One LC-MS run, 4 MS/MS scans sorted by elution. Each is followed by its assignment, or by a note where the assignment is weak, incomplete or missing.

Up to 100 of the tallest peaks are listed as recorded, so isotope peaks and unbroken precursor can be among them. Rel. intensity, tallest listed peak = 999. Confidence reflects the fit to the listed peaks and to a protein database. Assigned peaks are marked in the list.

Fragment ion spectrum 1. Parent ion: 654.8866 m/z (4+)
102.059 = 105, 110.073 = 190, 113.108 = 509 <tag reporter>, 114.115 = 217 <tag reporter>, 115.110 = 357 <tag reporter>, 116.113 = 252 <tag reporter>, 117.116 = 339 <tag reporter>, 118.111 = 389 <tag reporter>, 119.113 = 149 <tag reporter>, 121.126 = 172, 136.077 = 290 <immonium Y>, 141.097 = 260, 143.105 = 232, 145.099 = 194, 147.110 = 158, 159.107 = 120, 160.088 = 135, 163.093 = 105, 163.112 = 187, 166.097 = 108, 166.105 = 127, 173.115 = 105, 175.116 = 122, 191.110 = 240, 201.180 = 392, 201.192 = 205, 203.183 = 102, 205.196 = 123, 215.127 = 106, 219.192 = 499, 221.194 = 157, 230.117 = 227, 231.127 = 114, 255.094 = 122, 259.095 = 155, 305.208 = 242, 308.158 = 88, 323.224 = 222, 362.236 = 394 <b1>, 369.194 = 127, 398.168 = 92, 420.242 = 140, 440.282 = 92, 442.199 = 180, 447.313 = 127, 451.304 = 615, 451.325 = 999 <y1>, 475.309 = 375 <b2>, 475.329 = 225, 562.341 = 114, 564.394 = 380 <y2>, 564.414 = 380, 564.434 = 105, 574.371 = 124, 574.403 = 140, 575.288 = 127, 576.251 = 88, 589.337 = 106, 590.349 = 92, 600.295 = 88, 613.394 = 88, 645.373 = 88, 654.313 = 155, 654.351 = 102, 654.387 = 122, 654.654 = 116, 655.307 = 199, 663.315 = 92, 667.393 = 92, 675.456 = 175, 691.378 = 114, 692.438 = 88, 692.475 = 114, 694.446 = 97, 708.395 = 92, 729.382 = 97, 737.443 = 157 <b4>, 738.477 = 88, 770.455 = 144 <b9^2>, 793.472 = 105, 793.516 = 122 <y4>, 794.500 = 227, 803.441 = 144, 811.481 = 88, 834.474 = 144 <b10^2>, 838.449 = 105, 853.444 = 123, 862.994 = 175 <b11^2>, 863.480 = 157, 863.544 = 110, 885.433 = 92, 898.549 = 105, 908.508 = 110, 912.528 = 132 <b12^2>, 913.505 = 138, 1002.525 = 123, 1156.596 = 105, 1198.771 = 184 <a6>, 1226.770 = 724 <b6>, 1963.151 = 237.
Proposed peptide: (+304.21)-GIVYGK(+304.21)PTN(+0.98)QGVTQLK(+304.21), probability 90%
Chemical formula: C97[13C]21H198N29[15N]3O33

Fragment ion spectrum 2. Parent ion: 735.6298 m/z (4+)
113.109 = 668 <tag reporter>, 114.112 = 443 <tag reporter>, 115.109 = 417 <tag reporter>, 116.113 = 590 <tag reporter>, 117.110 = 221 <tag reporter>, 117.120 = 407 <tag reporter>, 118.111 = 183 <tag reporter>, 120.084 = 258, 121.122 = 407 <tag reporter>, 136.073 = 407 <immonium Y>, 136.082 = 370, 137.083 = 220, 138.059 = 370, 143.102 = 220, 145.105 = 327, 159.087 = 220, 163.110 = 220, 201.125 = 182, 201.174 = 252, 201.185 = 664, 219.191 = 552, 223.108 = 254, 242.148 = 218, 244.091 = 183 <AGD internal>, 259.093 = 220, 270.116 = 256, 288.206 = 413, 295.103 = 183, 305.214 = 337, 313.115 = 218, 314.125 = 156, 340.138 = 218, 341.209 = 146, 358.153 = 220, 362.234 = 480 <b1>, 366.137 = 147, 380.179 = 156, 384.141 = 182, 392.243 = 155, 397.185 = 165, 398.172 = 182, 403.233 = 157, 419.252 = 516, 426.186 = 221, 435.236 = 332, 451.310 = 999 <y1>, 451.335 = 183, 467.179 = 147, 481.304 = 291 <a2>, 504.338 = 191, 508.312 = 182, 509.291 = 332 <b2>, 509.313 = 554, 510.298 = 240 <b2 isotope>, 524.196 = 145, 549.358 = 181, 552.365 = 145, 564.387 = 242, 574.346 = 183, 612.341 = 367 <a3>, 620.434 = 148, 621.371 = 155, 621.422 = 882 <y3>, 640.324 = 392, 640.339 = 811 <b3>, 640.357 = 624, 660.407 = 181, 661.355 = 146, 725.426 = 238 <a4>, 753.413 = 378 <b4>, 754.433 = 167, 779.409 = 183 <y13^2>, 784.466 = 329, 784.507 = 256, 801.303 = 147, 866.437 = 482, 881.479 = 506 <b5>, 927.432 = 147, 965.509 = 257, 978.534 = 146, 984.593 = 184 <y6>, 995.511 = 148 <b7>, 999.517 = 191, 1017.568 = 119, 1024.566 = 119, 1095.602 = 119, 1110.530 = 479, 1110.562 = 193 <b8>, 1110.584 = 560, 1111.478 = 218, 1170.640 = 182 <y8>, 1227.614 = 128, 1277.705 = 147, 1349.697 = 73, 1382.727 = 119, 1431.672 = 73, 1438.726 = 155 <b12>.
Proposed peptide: (+304.21)-GFMIQGGDISAGDGTGGESIYGLK(+304.21) as its M+1 isotope, probability 90%
Chemical formula: C114[13C]14H204N32[15N]2O42S

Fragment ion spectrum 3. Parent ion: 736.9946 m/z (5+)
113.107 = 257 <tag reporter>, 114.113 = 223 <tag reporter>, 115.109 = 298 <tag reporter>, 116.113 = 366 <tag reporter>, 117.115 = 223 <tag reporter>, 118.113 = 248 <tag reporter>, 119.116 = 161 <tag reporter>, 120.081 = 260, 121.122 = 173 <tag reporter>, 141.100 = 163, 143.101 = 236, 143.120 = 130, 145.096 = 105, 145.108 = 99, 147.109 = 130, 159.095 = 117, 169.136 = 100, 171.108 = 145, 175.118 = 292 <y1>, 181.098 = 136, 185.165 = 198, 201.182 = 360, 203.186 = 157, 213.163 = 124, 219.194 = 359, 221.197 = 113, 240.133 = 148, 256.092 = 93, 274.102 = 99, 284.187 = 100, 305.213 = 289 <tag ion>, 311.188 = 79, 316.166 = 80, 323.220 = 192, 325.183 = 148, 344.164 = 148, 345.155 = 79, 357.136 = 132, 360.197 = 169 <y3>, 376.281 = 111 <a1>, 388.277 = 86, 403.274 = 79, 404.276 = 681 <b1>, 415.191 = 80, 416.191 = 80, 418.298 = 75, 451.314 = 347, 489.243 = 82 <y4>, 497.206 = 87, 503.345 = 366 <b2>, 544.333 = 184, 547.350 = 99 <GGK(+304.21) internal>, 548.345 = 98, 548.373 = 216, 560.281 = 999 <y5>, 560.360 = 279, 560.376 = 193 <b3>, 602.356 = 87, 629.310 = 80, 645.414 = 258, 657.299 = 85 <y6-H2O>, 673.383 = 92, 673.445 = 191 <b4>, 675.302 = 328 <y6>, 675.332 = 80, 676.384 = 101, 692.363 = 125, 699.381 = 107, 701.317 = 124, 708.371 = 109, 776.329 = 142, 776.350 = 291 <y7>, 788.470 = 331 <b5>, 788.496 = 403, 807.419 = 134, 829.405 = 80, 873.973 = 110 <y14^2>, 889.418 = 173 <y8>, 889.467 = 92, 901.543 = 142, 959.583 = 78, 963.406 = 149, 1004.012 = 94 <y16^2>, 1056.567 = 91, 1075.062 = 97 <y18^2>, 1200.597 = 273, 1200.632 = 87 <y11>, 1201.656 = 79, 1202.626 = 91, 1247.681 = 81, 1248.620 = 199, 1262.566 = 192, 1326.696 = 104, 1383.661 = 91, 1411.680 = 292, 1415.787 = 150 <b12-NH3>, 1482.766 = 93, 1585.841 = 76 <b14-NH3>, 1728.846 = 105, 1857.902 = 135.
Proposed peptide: (+304.21)-VVGIDLGTTNSAVAAMEGGK(+304.21)PTIITN(+0.98)AEGQR as its M+1 isotope, probability 60% or (+304.21)-VVGIDLGTTN(+0.98)SAVAAMEGGK(+304.21)PTIITN(+0.98)AEGQR, probability 25%
The extra dalton could be deamidation or an isotope peak.

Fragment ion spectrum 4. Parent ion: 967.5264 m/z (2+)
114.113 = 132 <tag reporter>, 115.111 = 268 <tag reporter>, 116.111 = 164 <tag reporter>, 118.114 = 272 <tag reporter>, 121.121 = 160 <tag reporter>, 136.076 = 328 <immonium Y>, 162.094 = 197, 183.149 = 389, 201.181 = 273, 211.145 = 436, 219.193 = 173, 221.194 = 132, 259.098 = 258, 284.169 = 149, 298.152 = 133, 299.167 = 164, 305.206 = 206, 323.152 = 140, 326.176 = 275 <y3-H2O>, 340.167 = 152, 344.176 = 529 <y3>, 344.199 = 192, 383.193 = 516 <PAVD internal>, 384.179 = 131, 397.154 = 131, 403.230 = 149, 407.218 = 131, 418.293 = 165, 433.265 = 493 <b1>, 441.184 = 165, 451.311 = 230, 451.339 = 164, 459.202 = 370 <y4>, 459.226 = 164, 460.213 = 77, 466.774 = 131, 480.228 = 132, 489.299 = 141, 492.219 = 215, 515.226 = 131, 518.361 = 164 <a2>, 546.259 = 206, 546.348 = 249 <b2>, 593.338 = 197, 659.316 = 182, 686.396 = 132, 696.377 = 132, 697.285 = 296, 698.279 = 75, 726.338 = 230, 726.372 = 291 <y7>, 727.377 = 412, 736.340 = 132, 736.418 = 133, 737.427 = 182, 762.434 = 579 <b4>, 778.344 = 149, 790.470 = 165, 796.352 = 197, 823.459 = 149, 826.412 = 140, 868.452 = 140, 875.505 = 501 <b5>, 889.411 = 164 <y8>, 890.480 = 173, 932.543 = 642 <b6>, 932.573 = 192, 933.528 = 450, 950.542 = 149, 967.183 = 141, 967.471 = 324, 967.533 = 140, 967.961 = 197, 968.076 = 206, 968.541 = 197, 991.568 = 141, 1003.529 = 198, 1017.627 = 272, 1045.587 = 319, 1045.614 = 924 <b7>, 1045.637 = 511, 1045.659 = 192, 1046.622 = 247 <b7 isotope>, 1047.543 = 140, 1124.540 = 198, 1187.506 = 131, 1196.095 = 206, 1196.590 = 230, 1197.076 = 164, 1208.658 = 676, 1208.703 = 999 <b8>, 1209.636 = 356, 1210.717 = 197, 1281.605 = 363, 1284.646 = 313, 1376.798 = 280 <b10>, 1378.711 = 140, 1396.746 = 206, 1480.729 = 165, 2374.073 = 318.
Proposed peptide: (+304.21)-QISELGIYPAVDPLD, probability 99%
Chemical formula: C81[13C]7H140N19[15N]O28

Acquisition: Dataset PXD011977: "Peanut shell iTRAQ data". This one is from Arachis hypogaea. The sample: run type: fraction series; material: shell; extract: high-pH reversed-phase peptide fraction; itraq channels: mixed treatment conditions. The proteins were cleaved with trypsin. Mass spectrometer: TripleTOF 5600.